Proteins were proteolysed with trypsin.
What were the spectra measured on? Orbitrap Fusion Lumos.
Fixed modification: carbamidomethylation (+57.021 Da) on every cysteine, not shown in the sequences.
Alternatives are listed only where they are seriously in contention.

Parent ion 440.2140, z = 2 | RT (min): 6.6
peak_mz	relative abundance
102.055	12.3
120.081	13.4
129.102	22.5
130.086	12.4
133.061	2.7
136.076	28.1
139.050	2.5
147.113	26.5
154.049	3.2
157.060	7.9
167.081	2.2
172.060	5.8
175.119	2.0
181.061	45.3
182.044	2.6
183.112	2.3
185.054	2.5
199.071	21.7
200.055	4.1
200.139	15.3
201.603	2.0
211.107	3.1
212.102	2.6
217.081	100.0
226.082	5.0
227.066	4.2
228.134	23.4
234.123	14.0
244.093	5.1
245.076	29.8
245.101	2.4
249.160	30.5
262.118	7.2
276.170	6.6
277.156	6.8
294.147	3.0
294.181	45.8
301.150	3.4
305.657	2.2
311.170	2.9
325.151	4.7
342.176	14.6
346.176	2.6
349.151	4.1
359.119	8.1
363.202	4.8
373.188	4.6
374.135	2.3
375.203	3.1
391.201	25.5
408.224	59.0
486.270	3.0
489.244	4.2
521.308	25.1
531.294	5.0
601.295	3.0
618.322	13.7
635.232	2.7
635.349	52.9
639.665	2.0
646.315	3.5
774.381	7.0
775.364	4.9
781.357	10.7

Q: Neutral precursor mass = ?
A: It comes to 878.413 Da, via (m/z − 1.00728) × 2.

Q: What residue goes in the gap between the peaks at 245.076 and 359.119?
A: A gap of 114.043 fits asparagine (N), residue mass 114.043.

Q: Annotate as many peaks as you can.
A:
E immonium: 102.055
F immonium: 120.081
y1-H2O: 129.102
y1-NH3: 130.086
y1: 147.113
NI-CO internal: 200.139
a2: 217.081
EN-H2O internal: 226.082
b2-H2O: 227.066
NI internal: 228.134
NF-CO internal: 234.123
EN internal: 244.093
b2: 245.076
NF internal: 262.118
y2-H2O: 276.170
y2-NH3: 277.156
y2: 294.181
NIN internal: 342.176
b3: 359.119
INF internal: 375.203
y3-NH3: 391.201
y3: 408.224
NINF internal: 489.244
y4: 521.308
y5-NH3: 618.322
y5: 635.349

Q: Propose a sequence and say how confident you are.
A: DENINFK
Conf.: 99%

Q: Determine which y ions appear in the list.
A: y1, y2, y3, y4 and y5.

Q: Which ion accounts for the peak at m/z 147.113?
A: The peak at m/z 147.113 is assigned to y1, which represents the last residue (K), charge 1+.

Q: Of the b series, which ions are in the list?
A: b2 and b3.

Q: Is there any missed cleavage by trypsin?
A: There are none.